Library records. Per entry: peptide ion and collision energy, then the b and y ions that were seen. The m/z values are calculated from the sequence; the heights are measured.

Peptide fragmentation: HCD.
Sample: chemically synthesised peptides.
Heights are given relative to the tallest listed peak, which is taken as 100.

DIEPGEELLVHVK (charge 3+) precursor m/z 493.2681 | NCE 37
147.113  23 (y1)
229.118  71 (b2)
246.181  38 (y2)
298.200  3 (y5 2+)
354.742  2 (y6 2+)
358.161  6 (b3)
383.240  100 (y3)
482.309  57 (y4)
560.822  22 (y10 2+)
595.393  47 (y5)
708.477  28 (y6)
770.320  1 (b7)
837.519  20 (y7)
966.562  6 (y8)
1023.583  26 (y9)

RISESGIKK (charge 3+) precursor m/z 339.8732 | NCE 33
147.113  81 (y1)
194.650  3 (y3 2+)
223.160  11 (y4 2+)
266.676  12 (y5 2+)
270.192  72 (b2)
275.208  75 (y2)
357.224  100 (b3)
388.292  15 (y3)
436.253  3 (b8 2+)
445.313  39 (y4)
486.267  68 (b4)
532.345  24 (y5)
573.299  4 (b5)
630.321  23 (b6)
661.388  4 (y6)

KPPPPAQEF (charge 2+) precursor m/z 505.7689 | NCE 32
166.086  100 (y1)
210.634  3 (b4 2+)
226.155  83 (b2)
259.160  23 (b5 2+)
294.679  12 (b6 2+)
295.129  9 (y2)
323.208  19 (b3)
358.708  13 (b7 2+)
420.261  29 (b4)
423.229  7 (b8 2+)
517.313  3 (b5)
588.350  70 (b6)
591.277  9 (y5)
688.330  37 (y6)
716.409  83 (b7)
785.383  38 (y7)
845.452  54 (b8)
882.436  3 (y8)

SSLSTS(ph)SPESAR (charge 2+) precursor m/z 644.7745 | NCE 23
175.071  10 (b2)
175.119  8 (y1)
246.156  5 (y2)
288.155  17 (b3)
333.188  11 (y3)
375.187  29 (b4)
457.684  8 (y8 2+)
462.231  2 (y4)
476.235  8 (b5)
501.200  17 (y9 2+)
557.742  65 (y10 2+)
559.283  41 (y5)
601.258  7 (y11 2+)
813.314  57 (y7)
914.362  66 (y8)
956.361  4 (b9)
1001.394  100 (y9)
1114.478  12 (y10)

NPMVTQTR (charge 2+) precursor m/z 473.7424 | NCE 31
175.119  9 (y1)
212.103  11 (b2)
276.167  9 (y2)
343.143  13 (b3)
404.225  15 (y3)
416.721  27 (y7 2+)
505.273  73 (y4)
604.341  100 (y5)
735.382  49 (y6)
832.435  4 (y7)

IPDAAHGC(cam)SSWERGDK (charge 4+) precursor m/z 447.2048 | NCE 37
147.113  46 (y1)
159.092  45 (y4 3+)
211.144  17 (b2)
319.161  16 (y3)
395.696  4 (y6 2+)
439.212  8 (y7 2+)
440.191  37 (y11 3+)
463.870  13 (y12 3+)
475.262  22 (y4)
482.728  8 (y8 2+)
487.549  5 (y13 3+)
525.892  19 (y14 3+)
562.743  13 (y9 2+)
591.254  45 (y10 2+)
591.753  22 (b11 2+)
604.305  40 (y5)
659.783  90 (y11 2+)
695.302  22 (y12 2+)
730.820  19 (y13 2+)
788.334  51 (y14 2+)
790.384  38 (y6)
877.416  34 (y7)
964.448  61 (y8)
1124.479  30 (y9)
1181.500  100 (y10)
1182.500  47 (b11)
1318.559  5 (y11)

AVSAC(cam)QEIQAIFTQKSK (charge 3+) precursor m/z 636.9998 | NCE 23
171.113  20 (b2)
234.145  1 (y2)
258.145  4 (b3)
582.343  1 (y10 2+)
591.346  2 (y5)
646.864  3 (y11 2+)
710.893  7 (y12 2+)
738.414  5 (y6)
790.909  21 (y13 2+)
826.427  13 (y14 2+)
851.499  2 (y7)
869.943  100 (y15 2+)
922.536  2 (y8)
1050.594  2 (y9)

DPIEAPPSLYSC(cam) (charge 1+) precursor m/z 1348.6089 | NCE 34
179.048  2 (y1)
213.087  3 (b2)
266.081  4 (y2)
326.171  5 (b3)
429.144  3 (y3)
455.214  9 (b4)
526.251  11 (b5)
623.304  3 (b6)
726.313  8 (y6)
823.365  100 (y7)
894.403  3 (y8)
920.472  2 (b9)